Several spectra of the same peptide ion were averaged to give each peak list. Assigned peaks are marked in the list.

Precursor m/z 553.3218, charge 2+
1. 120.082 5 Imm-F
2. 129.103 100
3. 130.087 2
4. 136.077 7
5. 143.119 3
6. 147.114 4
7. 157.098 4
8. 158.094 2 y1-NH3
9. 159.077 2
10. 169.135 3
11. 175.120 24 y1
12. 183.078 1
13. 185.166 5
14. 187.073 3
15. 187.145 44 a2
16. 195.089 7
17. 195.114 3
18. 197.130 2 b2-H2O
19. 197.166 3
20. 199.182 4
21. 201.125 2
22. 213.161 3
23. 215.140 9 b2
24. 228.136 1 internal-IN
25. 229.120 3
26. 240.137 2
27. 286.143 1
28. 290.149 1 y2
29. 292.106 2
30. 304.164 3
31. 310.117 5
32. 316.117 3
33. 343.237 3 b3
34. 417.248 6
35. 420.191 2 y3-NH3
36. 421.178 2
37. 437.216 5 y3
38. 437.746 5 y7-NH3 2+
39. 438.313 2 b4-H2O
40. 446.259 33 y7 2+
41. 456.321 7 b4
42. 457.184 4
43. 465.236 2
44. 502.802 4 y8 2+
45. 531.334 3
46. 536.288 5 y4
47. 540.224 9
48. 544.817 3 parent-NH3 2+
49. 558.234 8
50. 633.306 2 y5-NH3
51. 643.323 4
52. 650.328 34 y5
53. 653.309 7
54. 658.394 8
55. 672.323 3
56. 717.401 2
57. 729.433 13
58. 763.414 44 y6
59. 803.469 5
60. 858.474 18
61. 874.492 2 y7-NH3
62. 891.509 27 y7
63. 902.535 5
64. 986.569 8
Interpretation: TLKINVFDR - 0.99
Calculated monoisotopic mass: 1104.6291 Da
Share of listed intensity explained: 49%
From protein: Ribosome-recycling factor (frr, P0A805)
Protein's organism: Escherichia coli

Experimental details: This one is from Escherichia coli. Acquired with HCD fragmentation.